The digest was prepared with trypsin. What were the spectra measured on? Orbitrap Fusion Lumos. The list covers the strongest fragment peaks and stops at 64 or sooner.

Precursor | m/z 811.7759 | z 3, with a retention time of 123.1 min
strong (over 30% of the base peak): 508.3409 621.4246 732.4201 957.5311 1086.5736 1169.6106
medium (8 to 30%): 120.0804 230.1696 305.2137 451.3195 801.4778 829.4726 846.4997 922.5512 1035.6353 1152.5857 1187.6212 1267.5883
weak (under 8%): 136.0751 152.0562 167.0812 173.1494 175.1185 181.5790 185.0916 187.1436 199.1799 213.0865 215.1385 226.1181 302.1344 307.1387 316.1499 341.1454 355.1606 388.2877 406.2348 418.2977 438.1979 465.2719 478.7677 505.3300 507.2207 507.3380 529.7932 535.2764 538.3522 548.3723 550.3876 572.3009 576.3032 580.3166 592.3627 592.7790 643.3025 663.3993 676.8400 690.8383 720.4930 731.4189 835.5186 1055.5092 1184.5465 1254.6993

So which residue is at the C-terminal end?
K, that is, lysine.

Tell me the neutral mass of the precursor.
Applying (m/z − 1.00728) × 3 yields 2432.306 Da.

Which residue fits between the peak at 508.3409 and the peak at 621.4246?
The gap comes to 113.0837. The residue that fits is leucine or isoleucine (L/I), residue mass 113.0841.

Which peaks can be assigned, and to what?
451.3195 is y1; 508.3409 is y2; 621.4246 is y3; 720.4930 is y4; 835.5186 is y5; 922.5512 is y6; 1035.6353 is y7; 418.2977 is b1; 505.3300 is b2; 592.3627 is b3; 663.3993 is b4; 1055.5092 is b7; 1184.5465 is b8; 732.4201 is b5-H3PO4; 829.4726 is b6-H3PO4; 957.5311 is b7-H3PO4; 1086.5736 is b8-H3PO4; 1187.6212 is b9-H3PO4; 1267.5883 is b9-H2O; 187.1436 is internal TI-CO; 215.1385 is internal TI; 226.1181 is internal PQ; 302.1344 is internal SDV; 316.1499 is internal ISD; 355.1606 is internal PQE; 305.2137 is intact tag

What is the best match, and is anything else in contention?
[+304.2071]-LSSAS[+79.9663]PQETIISDVLGK[+304.2071]
Match confidence: 99%